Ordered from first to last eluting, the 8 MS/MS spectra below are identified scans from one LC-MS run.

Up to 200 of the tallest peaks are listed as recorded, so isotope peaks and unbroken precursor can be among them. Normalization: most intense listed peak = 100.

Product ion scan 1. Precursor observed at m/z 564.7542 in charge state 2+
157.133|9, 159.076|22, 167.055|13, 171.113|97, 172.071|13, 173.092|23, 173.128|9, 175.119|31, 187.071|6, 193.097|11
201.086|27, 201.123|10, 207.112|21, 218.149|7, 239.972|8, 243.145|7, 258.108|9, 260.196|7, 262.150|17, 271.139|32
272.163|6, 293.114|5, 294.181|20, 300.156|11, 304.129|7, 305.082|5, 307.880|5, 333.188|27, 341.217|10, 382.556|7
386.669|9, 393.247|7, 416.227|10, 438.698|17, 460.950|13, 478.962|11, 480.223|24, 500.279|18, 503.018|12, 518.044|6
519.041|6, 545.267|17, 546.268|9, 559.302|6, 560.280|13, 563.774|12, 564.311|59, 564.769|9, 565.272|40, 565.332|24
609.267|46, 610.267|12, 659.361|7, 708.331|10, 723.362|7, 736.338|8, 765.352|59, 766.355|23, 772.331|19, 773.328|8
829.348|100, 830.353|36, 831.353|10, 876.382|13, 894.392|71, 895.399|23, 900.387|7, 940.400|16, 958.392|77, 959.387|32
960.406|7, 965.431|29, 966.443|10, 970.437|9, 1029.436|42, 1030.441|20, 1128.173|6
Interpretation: VAEGYEM(ox)ASR
Confidence: near certain
Fragment assignments: 829.348 y7+, 171.113 b2+, 958.392 y8+, 894.392 y8-CH4SO+, 765.352 y7-CH4SO+, 609.267 y5+, 1029.436 y9+, 830.353 y7+ isotope, 959.387 y8+ isotope, 175.119 y1+, 965.431 y9-CH4SO+, 201.086 internal AE, 333.188 y3+, 480.223 y4+, 766.355 y7-CH4SO+ isotope, 895.399 y8-CH4SO+ isotope, 173.092 internal AE-CO, 159.076 internal AS, 1030.441 y9+ isotope, 772.331 y6+, 545.267 y5-CH4SO+, 262.150 y2+, 610.267 y5+ isotope, 300.156 b3+, 416.227 y4-CH4SO+, 708.331 y6-CH4SO+, 831.353 y7+ 2nd isotope, 966.443 y9-CH4SO+ isotope, 258.108 internal AEG, 546.268 y5-CH4SO+ isotope, 386.669 y6++, 773.328 y6+ isotope, 187.071 internal EG, 272.163 a3+, 293.114 internal YE

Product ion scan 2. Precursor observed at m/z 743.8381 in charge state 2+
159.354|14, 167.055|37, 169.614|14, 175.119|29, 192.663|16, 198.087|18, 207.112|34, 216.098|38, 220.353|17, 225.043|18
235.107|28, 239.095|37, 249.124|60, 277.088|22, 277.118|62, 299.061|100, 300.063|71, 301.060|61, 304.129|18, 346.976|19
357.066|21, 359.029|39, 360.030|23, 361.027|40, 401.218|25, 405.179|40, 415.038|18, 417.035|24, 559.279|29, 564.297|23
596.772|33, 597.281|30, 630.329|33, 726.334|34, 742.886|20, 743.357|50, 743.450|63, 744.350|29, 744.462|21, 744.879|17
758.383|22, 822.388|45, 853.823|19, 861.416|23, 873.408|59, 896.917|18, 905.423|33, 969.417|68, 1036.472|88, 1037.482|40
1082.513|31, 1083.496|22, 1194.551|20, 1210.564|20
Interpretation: FEQIM(ox)EETTTNK
Confidence: very likely
Fragment assignments: 969.417 y8+, 277.118 b2+, 249.124 a2+, 822.388 y7+, 405.179 b3+, 905.423 y8-CH4SO+, 596.772 y10-H2O++, 1082.513 y9+, 564.297 y5+, 1210.564 y10+

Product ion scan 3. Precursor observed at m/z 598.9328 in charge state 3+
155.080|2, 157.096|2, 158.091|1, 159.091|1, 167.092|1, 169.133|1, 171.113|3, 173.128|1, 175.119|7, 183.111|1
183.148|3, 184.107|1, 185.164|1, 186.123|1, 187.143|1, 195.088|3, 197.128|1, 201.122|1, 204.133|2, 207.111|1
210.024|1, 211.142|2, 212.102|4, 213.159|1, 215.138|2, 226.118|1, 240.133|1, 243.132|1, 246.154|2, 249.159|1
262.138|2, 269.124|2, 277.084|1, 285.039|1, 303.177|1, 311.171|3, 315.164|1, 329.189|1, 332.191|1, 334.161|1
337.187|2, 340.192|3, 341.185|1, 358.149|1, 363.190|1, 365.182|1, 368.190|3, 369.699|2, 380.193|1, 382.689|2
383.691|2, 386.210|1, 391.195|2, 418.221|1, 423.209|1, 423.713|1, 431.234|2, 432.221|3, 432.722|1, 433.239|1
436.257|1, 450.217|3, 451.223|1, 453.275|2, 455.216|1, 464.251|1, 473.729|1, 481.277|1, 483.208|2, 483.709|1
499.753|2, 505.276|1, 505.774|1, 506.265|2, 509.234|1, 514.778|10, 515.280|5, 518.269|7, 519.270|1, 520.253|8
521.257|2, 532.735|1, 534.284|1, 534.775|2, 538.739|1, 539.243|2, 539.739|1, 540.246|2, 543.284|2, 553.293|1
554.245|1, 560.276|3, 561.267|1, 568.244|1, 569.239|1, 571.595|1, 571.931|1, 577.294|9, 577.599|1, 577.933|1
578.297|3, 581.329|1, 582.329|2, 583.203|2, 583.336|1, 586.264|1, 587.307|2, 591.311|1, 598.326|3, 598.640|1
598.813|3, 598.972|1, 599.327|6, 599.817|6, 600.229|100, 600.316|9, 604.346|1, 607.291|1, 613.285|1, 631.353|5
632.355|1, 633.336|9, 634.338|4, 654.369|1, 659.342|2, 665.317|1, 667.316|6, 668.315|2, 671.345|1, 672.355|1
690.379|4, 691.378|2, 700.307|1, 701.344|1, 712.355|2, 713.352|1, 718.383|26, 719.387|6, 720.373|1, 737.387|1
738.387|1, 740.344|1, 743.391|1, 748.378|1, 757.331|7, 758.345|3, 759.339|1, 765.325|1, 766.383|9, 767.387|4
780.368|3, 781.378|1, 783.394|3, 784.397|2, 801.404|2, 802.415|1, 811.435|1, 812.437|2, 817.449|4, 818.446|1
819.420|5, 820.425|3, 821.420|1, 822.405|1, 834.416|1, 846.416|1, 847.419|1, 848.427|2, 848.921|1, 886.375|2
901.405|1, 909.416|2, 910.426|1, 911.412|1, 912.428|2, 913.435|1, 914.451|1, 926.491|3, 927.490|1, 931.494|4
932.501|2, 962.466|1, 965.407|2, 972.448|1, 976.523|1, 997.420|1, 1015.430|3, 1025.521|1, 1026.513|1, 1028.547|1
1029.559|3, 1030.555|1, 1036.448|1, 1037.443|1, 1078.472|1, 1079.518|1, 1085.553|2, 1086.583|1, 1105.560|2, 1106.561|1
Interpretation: RFTDLM(ox)EEGSYSSEK
Confidence: near certain
Fragment assignments: 633.336 b5+, 520.253 b4+, 757.331 y7+, 634.338 b5+ isotope, 780.368 b6+, 450.217 y4+, 1015.430 y9+, 886.375 y8+, 521.257 b4+ isotope, 539.243 b9-H2O++, 909.416 b7+, 781.378 b6+ isotope, 997.420 y9-H2O+, 700.307 y6+, 613.285 y5+, 363.190 y3+, 577.599 precursor-CH4SO+++, 577.933 precursor-CH4SO+++ isotope, 910.426 b7+ isotope, 455.216 b7++, 451.223 y4+ isotope
Likely also present: IGPNVSISANAR [z=2] - 171.113 b2+, 175.119 y1+, 246.154 y2+, 431.234 y4+, 481.277 b5+, 518.269 y5+, 631.353 y6+, 718.383 y7+, 817.449 y8+, 931.494 y9+, 1028.547 y10+

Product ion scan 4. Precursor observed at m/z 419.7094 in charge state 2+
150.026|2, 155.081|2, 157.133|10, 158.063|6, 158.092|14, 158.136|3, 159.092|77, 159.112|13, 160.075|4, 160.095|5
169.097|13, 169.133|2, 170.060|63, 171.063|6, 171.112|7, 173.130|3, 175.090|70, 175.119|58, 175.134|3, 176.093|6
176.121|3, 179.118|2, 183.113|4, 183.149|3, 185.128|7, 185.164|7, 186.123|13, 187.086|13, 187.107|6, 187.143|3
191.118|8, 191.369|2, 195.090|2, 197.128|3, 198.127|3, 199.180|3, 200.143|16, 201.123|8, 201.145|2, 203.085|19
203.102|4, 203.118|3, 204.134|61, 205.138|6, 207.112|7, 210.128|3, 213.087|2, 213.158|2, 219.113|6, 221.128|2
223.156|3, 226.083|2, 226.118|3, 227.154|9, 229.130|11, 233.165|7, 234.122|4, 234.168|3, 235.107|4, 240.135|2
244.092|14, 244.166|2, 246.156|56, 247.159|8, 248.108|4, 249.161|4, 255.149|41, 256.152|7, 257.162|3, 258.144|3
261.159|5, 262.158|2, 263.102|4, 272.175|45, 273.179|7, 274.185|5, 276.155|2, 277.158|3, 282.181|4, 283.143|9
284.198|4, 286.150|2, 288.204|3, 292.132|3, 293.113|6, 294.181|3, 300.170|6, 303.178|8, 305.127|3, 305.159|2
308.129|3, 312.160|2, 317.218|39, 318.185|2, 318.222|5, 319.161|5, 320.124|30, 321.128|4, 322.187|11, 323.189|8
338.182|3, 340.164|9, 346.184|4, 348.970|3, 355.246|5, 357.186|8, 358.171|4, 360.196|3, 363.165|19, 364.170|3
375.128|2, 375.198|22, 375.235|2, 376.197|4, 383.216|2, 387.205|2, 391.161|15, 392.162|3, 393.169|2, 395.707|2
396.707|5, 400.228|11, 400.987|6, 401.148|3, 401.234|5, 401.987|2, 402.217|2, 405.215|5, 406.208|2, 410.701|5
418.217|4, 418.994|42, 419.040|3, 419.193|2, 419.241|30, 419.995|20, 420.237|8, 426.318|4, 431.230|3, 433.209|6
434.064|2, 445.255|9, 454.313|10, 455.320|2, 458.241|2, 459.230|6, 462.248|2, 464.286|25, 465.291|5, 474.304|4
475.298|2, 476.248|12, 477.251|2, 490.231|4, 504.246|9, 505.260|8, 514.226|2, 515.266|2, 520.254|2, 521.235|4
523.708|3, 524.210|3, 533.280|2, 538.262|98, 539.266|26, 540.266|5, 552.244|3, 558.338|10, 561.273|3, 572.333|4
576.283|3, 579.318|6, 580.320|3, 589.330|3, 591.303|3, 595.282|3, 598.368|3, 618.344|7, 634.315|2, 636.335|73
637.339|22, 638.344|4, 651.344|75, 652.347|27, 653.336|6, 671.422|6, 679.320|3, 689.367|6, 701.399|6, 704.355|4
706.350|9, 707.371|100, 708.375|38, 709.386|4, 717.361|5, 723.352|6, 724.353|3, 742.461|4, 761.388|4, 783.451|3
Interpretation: MAGDFLGK
Confidence: near certain
Fragment assignments: 707.371 y7+, 636.335 y6+, 175.090 a2+, 204.134 y2+, 317.218 y3+, 708.375 y7+ isotope, 320.124 internal GDF, 464.286 y4+, 637.339 y6+ isotope, 203.085 b2+, 391.161 internal AGDF, 244.092 internal AGD, 186.123 y2-H2O+, 205.138 y2+ isotope, 187.107 y2-NH3+, 176.093 a2+ isotope, 433.209 internal GDFL, 579.318 y5+, 689.367 y7-H2O+, 465.291 y4+ isotope, 410.701 precursor-H2O++, 318.222 y3+ isotope, 321.128 internal GDF isotope, 638.344 y6+ 2nd isotope, 580.320 y5+ isotope, 392.162 internal AGDF isotope

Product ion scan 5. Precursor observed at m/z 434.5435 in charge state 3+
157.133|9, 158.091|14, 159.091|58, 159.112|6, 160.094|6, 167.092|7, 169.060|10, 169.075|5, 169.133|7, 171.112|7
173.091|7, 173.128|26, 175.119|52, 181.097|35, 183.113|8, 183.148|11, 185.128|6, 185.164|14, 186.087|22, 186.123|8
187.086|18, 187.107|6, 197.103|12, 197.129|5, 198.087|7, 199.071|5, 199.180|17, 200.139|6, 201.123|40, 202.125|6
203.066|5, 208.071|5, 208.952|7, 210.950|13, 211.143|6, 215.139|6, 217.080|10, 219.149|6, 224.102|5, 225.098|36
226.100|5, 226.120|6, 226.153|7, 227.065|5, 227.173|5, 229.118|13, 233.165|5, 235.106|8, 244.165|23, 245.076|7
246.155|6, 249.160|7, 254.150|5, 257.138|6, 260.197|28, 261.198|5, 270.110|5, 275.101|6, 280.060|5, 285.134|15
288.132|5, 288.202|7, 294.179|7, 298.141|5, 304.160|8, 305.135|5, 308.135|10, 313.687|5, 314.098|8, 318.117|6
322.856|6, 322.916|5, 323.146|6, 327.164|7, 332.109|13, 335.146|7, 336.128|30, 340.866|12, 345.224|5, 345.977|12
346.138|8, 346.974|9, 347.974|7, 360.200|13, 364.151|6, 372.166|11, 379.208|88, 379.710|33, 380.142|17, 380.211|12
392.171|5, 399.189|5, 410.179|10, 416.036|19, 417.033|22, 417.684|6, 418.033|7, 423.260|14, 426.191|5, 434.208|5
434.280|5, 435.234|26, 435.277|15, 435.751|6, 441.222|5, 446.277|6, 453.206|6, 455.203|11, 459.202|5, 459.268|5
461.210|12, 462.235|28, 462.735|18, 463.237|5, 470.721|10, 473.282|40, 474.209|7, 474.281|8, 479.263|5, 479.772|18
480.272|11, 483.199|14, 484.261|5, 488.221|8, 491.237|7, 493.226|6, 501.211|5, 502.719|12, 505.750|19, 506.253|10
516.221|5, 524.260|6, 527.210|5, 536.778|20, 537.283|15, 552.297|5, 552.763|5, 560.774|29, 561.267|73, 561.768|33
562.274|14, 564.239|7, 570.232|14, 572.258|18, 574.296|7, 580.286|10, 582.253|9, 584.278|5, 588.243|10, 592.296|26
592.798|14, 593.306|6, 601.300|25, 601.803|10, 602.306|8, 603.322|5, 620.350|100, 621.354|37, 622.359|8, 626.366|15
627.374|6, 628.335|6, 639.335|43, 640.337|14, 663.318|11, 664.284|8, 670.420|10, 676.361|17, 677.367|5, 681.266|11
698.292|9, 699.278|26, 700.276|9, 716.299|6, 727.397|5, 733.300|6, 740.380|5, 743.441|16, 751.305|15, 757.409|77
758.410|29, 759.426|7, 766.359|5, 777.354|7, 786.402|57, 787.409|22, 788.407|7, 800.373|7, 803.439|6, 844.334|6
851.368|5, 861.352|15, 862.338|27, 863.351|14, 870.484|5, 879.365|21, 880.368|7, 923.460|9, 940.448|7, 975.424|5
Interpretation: YQSHFSEYIK
Confidence: near certain
Fragment assignments: 561.267 y9-NH3++, 786.402 y6+, 639.335 y5+, 561.768 y9-NH3++ isotope, 560.774 y9-H2O++, 462.235 y7++, 260.197 y2+, 862.338 b7-NH3+, 787.409 y6+ isotope, 879.365 b7+, 505.750 y8++, 462.735 y7++ isotope, 861.352 b7-H2O+, 640.337 y5+ isotope, 562.274 y9-NH3++ 2nd isotope, 423.260 y3+, 506.253 y8++ isotope, 923.460 y7+, 488.221 a4+, 880.368 b7+ isotope, 788.407 y6+ 2nd isotope, 275.101 b2-NH3+, 733.300 b6-NH3+, 323.146 b5-H2O++, 851.368 a7+, 463.237 y7++ 2nd isotope, 552.297 y4+, 261.198 y2+ isotope, 516.221 b4+

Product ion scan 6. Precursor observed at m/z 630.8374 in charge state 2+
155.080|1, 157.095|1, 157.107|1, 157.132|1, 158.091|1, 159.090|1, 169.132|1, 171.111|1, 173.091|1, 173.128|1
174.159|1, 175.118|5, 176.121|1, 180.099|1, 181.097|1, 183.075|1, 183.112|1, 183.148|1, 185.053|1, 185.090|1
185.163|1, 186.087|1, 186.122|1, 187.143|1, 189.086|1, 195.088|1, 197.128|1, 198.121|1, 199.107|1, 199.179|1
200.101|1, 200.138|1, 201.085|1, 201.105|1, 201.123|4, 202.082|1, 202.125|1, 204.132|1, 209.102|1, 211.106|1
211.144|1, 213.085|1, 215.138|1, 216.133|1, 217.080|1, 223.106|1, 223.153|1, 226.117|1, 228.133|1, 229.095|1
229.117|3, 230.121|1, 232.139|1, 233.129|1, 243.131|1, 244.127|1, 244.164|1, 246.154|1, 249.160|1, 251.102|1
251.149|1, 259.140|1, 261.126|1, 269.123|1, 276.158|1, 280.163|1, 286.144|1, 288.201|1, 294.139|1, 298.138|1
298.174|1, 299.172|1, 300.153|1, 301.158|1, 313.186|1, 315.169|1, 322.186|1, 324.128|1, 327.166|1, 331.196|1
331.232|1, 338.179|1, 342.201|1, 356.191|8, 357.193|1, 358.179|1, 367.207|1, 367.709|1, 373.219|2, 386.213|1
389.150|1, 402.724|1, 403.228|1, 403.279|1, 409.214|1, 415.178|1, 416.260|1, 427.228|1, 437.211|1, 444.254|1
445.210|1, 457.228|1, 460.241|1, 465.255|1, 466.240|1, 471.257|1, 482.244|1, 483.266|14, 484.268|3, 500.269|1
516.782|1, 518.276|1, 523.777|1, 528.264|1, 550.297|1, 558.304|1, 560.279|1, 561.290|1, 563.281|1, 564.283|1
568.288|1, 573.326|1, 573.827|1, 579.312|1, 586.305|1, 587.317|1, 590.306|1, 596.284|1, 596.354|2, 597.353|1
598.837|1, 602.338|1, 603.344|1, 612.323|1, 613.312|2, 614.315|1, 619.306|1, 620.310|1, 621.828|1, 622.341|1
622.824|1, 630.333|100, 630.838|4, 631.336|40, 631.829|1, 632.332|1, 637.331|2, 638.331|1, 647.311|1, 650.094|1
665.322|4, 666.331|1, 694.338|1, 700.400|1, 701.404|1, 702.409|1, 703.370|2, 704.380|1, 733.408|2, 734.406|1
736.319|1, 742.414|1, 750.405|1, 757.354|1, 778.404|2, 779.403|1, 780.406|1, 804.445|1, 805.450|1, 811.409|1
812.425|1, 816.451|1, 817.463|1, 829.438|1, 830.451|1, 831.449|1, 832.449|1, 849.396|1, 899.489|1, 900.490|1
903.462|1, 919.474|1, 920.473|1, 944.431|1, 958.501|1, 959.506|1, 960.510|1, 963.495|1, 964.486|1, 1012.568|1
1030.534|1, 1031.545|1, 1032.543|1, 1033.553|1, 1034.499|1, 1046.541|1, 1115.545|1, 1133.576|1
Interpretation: DLLDAHIPPGGR
Confidence: near certain
Fragment assignments: 483.266 y5+, 175.118 y1+, 665.322 b6+, 201.123 a2+, 630.838 precursor++, 229.117 b2+, 484.268 y5+ isotope, 596.354 y6+, 733.408 y7+, 637.331 a6+, 778.404 b7+, 919.474 y9+, 804.445 y8+, 666.331 b6+ isotope, 466.240 y5-NH3+, 920.473 y9+ isotope, 202.125 a2+ isotope, 779.403 b7+ isotope, 437.211 internal LDAH, 457.228 b4+, 638.331 a6+ isotope, 597.353 y6+ isotope, 209.102 internal AH, 230.121 b2+ isotope, 386.213 y4+, 734.406 y7+ isotope, 367.207 y7++, 621.828 precursor-H2O++, 158.091 y1-NH3+, 300.153 internal LDA, 516.782 y10++, 183.148 internal IP-CO, 251.149 internal HI, 805.450 y8+ isotope, 402.724 y8++, 324.128 internal DAH, 403.228 y8++ isotope, 528.264 b5+, 647.311 b6-H2O+, 157.107 y1-H2O+, 342.201 b3+, 573.827 y11++ isotope, 155.080 internal PG, 460.241 y9++, 322.186 internal AHI, 223.153 internal HI-CO, 211.106 b2-H2O+, 573.326 y11++, 211.144 internal IP, 367.709 y7++ isotope, 176.121 y1+ isotope, 780.406 b7+ 2nd isotope, 301.158 internal LDA isotope, 500.269 a5+, 232.139 y2+

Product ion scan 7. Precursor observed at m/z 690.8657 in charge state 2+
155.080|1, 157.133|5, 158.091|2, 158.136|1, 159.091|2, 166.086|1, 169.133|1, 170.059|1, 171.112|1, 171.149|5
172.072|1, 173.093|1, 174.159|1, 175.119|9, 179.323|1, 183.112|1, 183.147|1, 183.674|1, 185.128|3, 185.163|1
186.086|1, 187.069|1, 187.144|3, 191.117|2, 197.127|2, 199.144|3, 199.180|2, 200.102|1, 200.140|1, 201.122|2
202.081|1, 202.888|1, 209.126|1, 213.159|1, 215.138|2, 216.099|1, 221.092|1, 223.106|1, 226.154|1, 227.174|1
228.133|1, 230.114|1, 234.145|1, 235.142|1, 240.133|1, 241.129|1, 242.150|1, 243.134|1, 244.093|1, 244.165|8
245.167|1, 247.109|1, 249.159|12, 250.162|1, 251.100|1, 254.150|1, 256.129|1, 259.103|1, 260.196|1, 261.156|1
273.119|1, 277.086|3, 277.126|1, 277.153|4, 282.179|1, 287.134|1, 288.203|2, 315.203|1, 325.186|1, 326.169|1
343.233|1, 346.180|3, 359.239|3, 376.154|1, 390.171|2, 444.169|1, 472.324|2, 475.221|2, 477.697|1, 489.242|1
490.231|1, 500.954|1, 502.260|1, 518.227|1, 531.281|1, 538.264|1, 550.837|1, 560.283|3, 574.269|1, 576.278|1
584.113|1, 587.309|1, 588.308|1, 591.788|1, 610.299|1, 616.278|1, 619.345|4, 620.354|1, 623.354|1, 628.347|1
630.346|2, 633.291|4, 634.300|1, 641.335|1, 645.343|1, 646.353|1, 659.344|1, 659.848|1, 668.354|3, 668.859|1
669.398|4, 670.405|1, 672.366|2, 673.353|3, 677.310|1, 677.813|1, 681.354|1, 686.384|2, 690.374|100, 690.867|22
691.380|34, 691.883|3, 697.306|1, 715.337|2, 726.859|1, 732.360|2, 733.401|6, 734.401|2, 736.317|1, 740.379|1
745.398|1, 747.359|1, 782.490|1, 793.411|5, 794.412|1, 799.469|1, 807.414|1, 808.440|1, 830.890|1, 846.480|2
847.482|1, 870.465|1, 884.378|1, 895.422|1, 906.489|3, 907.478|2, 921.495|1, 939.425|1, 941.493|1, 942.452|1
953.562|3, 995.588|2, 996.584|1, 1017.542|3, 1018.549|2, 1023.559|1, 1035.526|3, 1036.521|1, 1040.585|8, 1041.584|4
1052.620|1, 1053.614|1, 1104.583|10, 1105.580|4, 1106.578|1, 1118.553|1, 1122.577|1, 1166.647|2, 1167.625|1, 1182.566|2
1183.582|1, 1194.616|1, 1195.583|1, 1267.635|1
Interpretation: LYSGNLNM(ox)IALR
Confidence: near certain
Fragment assignments: 690.867 precursor++, 249.159 a2+, 1104.583 y10+, 175.119 y1+, 1040.585 y10-CH4SO+, 733.401 y6+, 1105.580 y10+ isotope, 277.153 b2+, 1041.584 y10-CH4SO+ isotope, 669.398 y6-CH4SO+, 1017.542 y9+, 359.239 y3+, 346.180 b3-H2O+, 846.480 y7+, 734.401 y6+ isotope, 158.091 y1-NH3+, 472.324 y4+, 288.203 y2+, 1018.549 y9+ isotope, 782.490 y7-CH4SO+, 1106.578 y10+ 2nd isotope, 670.405 y6-CH4SO+ isotope, 250.162 a2+ isotope, 259.103 internal SGN, 518.227 b5-NH3+, 1267.635 y11+, 847.482 y7+ isotope

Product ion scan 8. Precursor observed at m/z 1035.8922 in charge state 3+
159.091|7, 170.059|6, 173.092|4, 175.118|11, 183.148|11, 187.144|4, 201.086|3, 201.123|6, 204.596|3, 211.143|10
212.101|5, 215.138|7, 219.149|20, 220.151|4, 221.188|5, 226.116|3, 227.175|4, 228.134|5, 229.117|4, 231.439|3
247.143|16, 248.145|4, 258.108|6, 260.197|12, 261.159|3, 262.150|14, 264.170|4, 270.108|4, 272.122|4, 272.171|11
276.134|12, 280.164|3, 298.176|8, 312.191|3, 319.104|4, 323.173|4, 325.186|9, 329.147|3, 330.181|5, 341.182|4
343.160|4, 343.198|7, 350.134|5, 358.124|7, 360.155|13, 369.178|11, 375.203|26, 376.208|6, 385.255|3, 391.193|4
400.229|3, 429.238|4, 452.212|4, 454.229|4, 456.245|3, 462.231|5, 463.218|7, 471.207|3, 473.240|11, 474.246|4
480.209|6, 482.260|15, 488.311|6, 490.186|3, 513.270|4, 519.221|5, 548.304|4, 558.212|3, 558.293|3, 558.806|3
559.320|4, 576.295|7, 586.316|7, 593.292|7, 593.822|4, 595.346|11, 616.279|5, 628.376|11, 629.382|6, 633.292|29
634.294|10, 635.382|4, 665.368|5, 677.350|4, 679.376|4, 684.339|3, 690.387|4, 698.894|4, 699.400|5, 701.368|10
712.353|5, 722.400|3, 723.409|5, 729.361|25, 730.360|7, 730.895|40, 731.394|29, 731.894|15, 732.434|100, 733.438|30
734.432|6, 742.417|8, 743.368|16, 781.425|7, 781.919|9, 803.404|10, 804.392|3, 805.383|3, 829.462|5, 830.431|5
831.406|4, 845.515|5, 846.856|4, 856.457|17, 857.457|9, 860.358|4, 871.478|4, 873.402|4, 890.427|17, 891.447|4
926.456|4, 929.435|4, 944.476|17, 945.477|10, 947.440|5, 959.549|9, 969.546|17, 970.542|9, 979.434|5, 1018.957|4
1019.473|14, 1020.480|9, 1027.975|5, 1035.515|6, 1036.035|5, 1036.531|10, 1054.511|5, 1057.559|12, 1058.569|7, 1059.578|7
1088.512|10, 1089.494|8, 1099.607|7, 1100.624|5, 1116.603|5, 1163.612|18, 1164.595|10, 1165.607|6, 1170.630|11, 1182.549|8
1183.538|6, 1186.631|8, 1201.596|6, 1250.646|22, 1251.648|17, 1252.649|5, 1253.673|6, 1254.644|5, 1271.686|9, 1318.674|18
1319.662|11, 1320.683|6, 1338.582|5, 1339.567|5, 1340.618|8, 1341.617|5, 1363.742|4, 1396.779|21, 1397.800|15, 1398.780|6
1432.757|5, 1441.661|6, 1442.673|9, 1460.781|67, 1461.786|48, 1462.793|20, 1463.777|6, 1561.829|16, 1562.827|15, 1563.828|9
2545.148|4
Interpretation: VFQPDGVILFSDILTPLSGM(ox)NIPFDIIK
Confidence: near certain
Fragment assignments: 732.434 y6+, 1460.781 y13+, 1461.786 y13+ isotope, 730.895 y13++, 733.438 y6+ isotope, 731.394 y13++ isotope, 375.203 b3+, 1250.646 y11+, 1396.779 y13-CH4SO+, 219.149 a2+, 1462.793 y13+ 2nd isotope, 1318.674 b12+, 1163.612 y10+, 1251.648 y11+ isotope, 856.457 b8+, 969.546 b9+, 247.143 b2+, 743.368 b7+, 1561.829 y14+, 1562.827 y14+ isotope, 731.894 y13++ 2nd isotope, 482.260 internal PDGVI, 360.155 internal PFD, 260.197 y2+, 276.134 internal FQ, 183.148 internal PL-CO, 369.178 internal PDGV, 473.240 internal IPFD, 595.346 internal PDGVIL, 211.143 internal PL, 970.542 b9+ isotope, 325.186 internal NIP, 857.457 b8+ isotope, 1563.828 y14+ 2nd isotope, 959.549 y8+, 298.176 internal PLS, 1186.631 b11-NH3+, 215.138 internal LT, 781.425 y14++, 463.218 internal LFSD, 201.123 internal LS, 376.208 b3+ isotope, 488.311 y4+, 699.400 y13-CH4SO++ isotope, 1252.649 y11+ 2nd isotope, 1116.603 b10+, 350.134 internal FSD, 845.515 y7+, 616.279 internal PLSGM(ox)N, 228.134 internal NI, 829.462 y15-NH3++, 1363.742 y12+, 474.246 internal IPFD isotope, 698.894 y13-CH4SO++, 187.144 y3++, 220.151 a2+ isotope, 229.117 internal DI, 248.145 b2+ isotope, 227.175 internal IL, 635.382 y5+, 272.122 internal DGV, 270.108 internal PDG, 280.164 internal PLS-H2O, 261.159 internal LF, 312.191 internal LTP

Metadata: The sample originates from Nicotiana benthamiana. Sample details: material: leaf; treatment: biotin labelling; time: 30 min; extract: streptavidin enrichment of biotinylated proteins. Proteins were subjected to digestion with trypsin. Instrument: Q Exactive, HCD.